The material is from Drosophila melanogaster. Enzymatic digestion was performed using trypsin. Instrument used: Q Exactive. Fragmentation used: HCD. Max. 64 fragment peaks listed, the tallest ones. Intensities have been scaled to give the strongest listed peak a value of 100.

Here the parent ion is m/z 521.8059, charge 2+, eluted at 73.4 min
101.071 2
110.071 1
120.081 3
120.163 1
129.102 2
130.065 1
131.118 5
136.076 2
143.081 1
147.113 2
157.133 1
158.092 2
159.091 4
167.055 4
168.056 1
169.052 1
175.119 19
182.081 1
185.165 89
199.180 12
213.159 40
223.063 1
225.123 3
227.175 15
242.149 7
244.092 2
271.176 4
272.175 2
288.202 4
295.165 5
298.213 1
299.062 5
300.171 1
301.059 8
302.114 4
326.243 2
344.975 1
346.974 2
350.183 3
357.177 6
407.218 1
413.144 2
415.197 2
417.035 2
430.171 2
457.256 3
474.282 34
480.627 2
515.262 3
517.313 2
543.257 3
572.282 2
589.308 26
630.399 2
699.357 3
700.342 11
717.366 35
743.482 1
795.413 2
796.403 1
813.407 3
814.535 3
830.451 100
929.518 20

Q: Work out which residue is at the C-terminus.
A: That is arginine (R).

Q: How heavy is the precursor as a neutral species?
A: Take the m/z, subtract 1.00728, multiply what remains by 2, and you get 1041.597 Da.

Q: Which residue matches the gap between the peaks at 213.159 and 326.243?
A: gap=113.084; residue=leucine or isoleucine (L/I); residue mass=113.084

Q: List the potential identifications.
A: IVLQDWLR - very high, 99%

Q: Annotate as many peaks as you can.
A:
- y1, 175.119
- y2, 288.202
- y3, 474.282
- y4, 589.308
- y5, 717.366
- y6, 830.451
- y7, 929.518
- b2, 213.159
- b3, 326.243
- y1-NH3, 158.092
- y2-NH3, 271.176
- y3-NH3, 457.256
- y4-NH3, 572.282
- y5-H2O, 699.357
- y5-NH3, 700.342
- y5-H2O++, 350.183
- y6-NH3++, 407.218
- a2, 185.165
- int LQ, 242.149
- int QD, 244.092
- int WL-CO, 272.175
- int WL, 300.171
- int DW, 302.114
- int LQD, 357.177
- int DWL, 415.197
- int QDW, 430.171
- int LQDW, 543.257
- Imm-Q, 101.071
- Imm-W, 159.091

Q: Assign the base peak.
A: m/z 830.451, ion y6, the last 6 residues (LQDWLR), charge 1+.